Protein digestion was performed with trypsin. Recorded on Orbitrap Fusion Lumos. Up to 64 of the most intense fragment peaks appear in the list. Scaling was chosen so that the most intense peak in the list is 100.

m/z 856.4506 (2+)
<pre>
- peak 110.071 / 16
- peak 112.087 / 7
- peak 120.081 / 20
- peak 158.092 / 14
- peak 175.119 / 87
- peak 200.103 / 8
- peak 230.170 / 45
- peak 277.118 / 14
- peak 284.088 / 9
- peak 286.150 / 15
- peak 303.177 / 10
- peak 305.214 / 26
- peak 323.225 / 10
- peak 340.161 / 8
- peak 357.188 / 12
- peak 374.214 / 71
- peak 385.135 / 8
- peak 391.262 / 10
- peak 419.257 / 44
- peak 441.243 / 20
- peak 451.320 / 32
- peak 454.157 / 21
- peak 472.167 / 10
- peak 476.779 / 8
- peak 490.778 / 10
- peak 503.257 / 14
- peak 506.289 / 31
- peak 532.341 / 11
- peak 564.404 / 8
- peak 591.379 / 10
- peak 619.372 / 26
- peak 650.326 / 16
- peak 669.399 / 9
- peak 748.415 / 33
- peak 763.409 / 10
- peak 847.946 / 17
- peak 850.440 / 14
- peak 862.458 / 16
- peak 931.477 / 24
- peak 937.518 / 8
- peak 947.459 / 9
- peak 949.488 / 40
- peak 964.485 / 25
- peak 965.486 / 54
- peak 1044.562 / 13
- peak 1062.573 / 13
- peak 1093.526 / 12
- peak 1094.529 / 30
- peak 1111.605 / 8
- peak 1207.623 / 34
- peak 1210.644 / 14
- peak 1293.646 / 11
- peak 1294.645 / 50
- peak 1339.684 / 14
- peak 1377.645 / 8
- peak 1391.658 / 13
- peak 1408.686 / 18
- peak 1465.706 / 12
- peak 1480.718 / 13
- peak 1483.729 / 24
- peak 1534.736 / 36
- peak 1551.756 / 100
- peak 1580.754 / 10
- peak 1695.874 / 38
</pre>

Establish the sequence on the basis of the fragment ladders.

Precursor m/z 856.4506, charge 2+, neutral mass 1710.887 Da.

y ions: C-terminus first, starting mass water plus a proton (19.018):
y1 175.119: +156.101 = R
y2 303.177: +128.058 = Q
y3 374.214: +71.037 = A
y4 503.257: +129.043 = E
y5 650.326: +147.069 = F
y6 763.409: +113.083 = L/I
y7 850.440: +87.031 = S
y8 964.485: +114.045 = N
y9 1093.526: +129.041 = E
y11 1293.646: +200.120 = a mass that would fit L/I + S, or T + V
MH+ minus the last y ion: 418.25 = N with the terminal +304.21

For the b series, read from the N-terminus and start from a proton (1.007):
b1 419.257: +418.250 = N with the terminal +304.21
b2 506.289: +87.032 = S
b3 619.372: +113.083 = L/I
b4 748.415: +129.043 = E
b5 862.458: +114.043 = N
b6 949.488: +87.030 = S
b7 1062.573: +113.085 = L/I

The matched sequence, [+304.2071]-NSLENSLFEAQR, has a theoretical mass of 1710.886 Da. The steps do not tell L from I, so the letters chosen there are not shown by the ladders.

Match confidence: very strong, 99%
Identified fragments: {"imm. R-NH3": 112.09, "imm. F": 120.08, "y1-NH3": 158.09, "y1": 175.12, "internal-AQ": 200.10, "internal-FE": 277.12, "y2-NH3": 286.15, "y2": 303.18, "cleaved tag": 305.21, "y3-NH3": 357.19, "y3": 374.21, "a1": 391.26, "b1": 419.26, "y4": 503.26, "b2": 506.29, "a3": 591.38, "b3": 619.37, "y5": 650.33, "b4": 748.42, "y6": 763.41, "y7": 850.44, "b5": 862.46, "b6-H2O": 931.48, "y8-NH3": 947.46, "b6": 949.49, "y8": 964.49, "b7-H2O": 1044.56, "b7": 1062.57, "y9": 1093.53, "y11": 1293.65}